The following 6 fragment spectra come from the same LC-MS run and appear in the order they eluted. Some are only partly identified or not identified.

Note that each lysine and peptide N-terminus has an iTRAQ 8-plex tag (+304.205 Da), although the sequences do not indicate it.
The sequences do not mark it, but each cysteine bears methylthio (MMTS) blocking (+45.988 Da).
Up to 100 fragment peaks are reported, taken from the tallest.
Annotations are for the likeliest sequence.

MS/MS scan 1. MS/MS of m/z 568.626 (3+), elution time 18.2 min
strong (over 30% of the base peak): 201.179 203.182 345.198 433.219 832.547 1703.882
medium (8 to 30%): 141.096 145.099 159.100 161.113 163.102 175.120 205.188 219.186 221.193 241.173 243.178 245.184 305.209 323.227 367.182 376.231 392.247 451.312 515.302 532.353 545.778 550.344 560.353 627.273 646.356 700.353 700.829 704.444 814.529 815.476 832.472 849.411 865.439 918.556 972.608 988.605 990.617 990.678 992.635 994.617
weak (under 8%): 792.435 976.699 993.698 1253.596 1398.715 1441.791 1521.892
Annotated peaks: 451.312 [y1 +K]; 392.247 [b1 +S]; 865.439 [b5]; 433.219 [b5^2]; 627.273 [b9^2]; 646.356 [b3-NH3]
Suggested sequence: SRDSDESGDK
Conf.: 30%

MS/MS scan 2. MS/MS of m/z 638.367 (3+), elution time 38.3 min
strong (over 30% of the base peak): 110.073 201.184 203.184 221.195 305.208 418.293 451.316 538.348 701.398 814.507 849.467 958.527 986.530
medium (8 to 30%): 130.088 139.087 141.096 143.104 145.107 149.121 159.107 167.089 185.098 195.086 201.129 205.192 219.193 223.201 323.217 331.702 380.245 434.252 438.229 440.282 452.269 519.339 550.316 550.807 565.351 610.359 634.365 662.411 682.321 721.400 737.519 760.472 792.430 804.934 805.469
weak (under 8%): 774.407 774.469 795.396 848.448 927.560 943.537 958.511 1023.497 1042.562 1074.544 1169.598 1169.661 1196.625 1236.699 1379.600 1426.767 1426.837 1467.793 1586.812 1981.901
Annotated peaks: 451.316 [y1 +K]; 538.348 [y2 +S]; 814.507 [y4 +LY]; 418.293 [b1 +I]; 519.339 [b2 +T]; 634.365 [b3 +D]; 721.400 [b4 +S]; 792.430 [b5 +A]; 849.467 [b6 +G]; 986.530 [b7 +H]; 550.316 [b8^2 +I]; 958.527 [a7]; 110.073 [H immonium]
Suggested sequence: ITDSAGHILYSK
Conf.: 99%
Calculated monoisotopic mass: 1912.0879 Da
Protein: Transmembrane emp24 domain-containing protein 10 (TMED10, P49755)
Stretches of unproven order: L9-Y10

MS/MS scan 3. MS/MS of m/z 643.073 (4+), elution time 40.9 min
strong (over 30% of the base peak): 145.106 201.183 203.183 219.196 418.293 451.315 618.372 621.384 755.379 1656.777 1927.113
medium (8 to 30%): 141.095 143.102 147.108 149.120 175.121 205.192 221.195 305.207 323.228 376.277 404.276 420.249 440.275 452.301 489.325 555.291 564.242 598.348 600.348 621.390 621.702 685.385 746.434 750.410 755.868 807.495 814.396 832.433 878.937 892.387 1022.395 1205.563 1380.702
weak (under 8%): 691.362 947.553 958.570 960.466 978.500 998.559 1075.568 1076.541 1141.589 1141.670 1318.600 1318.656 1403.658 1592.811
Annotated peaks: 451.315 [y1 +K]; 598.348 [y2 +M(ox)]; 685.385 [y3 +S]; 418.293 [b1 +L]; 489.325 [b2 +A]; 618.372 [b3 +E]; 746.434 [b4 +Q]; 1380.702 [b9]; 755.379 [b10^2 +E]; 1656.777 [b11 +M(ox)]; 621.384 [y3-CH4SO]; 1403.658 [y9-CH4SO]; 564.242 [internal-ERYD]
Suggested sequence: LAEQAERYDEM(ox)VESM(ox)K
Conf.: 99%
Calculated monoisotopic mass: 2568.2661 Da
Protein: 14-3-3 protein epsilon (YWHAE, P62258)
Stretches of unproven order: A5-D9, V12-E13

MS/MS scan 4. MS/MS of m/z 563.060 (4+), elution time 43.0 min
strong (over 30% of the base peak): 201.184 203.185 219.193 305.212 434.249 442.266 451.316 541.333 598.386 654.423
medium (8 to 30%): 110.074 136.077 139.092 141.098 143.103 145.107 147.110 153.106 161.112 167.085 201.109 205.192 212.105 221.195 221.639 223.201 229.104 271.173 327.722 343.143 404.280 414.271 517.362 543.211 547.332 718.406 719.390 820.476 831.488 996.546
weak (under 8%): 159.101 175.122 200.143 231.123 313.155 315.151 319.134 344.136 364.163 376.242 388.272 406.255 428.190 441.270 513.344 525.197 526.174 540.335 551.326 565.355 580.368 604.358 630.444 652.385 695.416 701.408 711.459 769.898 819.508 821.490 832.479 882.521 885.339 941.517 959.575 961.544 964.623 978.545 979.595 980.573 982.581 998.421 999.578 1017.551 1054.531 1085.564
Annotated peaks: 451.316 [y1 +K]; 598.386 [y2 +F]; 711.459 [y3 +L]; 941.517 [y5 +DD]; 442.266 [b1 +H]; 221.639 [b1^2]; 541.333 [b2 +V]; 271.173 [b2^2]; 654.423 [b3 +I]; 327.722 [b3^2]; 376.242 [b4^2 +P]; 882.521 [b5 +M]; 996.546 [b6 +N]; 978.545 [b6-H2O]; 414.271 [a1]; 513.344 [a2]; 343.143 [internal-PMN]; 110.074 [H immonium]; 305.212 [intact tag]
Suggested sequence: HVIPMNPNTDDLFK
Conf.: 99%
Calculated monoisotopic mass: 2248.2135 Da
Protein: Plastin-3 (PLS3, P13797)
Stretches of unproven order: P7-T9

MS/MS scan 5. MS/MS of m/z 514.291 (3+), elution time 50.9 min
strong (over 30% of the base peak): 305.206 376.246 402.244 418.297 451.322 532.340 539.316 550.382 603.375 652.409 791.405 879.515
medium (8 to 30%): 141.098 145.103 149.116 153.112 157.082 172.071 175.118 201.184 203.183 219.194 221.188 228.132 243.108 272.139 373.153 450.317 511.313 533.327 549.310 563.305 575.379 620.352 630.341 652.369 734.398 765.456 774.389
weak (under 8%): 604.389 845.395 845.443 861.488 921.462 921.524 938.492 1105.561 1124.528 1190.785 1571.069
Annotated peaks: 175.118 [y1 +R]; 402.244 [y3 +LN]; 549.310 [y4 +F]; 620.352 [y5 +A]; 734.398 [y6 +N]; 791.405 [y7 +G]; 938.492 [y8 +F]; 418.297 [b1 +L]; 532.340 [b2 +N]; 603.375 [b3 +A]; 921.524 [b6 +FGN]; 272.139 [y2-NH3]; 774.389 [y7-NH3]; 921.462 [y8-NH3]; 575.379 [a3]; 172.071 [internal-GN]; 243.108 [internal-GNA]
Suggested sequence: LNAFGNAFLNR
Conf.: 99%
Calculated monoisotopic mass: 1539.8465 Da
Stretches of unproven order: L9-N10

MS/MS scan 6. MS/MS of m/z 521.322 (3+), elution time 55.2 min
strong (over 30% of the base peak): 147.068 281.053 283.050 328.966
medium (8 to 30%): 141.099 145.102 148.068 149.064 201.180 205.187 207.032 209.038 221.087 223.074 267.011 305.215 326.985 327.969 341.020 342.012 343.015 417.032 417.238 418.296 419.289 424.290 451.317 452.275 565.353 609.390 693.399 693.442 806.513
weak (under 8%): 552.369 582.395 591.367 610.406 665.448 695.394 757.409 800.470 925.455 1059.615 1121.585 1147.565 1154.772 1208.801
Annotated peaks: 451.317 [y1 +K]; 552.369 [y2 +T]; 609.390 [y3 +G]; 452.275 [b1 +F]; 806.513 [b4 +LQL]; 591.367 [y3-H2O]; 424.290 [a1]; 305.215 [intact tag]
Suggested sequence: FLQLFGTK
Conf.: 90%
Calculated monoisotopic mass: 1560.9489 Da
Protein: E3 ubiquitin-protein ligase TRIM47 (TRIM47, Q96LD4)
Stretches of unproven order: L2-L4

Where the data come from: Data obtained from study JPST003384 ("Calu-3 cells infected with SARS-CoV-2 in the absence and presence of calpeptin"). The material is from Homo sapiens. The peptides result from digestion with trypsin. MS used: TripleTOF 5600.